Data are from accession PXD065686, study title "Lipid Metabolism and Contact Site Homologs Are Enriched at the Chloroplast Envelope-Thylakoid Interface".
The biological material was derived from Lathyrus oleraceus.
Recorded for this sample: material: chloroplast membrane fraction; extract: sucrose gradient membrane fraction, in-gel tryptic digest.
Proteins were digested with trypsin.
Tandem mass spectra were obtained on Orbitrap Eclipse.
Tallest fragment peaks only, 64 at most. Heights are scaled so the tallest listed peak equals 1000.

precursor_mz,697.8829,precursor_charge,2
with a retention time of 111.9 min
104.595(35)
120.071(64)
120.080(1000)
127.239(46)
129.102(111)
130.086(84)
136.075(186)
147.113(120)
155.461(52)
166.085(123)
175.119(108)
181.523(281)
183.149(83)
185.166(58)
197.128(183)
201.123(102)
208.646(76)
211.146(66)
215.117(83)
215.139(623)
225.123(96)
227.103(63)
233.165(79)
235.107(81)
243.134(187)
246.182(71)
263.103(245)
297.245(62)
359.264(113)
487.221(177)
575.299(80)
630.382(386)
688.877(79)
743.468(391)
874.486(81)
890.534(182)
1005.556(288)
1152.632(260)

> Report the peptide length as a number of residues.
Its length is 12 residues.

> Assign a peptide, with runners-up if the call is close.
ELFDFIAAELVK
Match confidence: 0.99
Other possibilities: none found

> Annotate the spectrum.
120.080 imm(F)
129.102 y1-H2O
130.086 y1-NH3
147.113 y1
215.139 a2
225.123 b2-H2O
235.107 internal FD-CO
243.134 b2
246.182 y2
263.103 internal FD
359.264 y3
487.221 b4-H2O
630.382 y6
688.877 prec-H2O++
743.468 y7
890.534 y8
1005.556 y9
1152.632 y10

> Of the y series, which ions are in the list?
y1, y2, y3, y6, y7, y8, y9 and y10.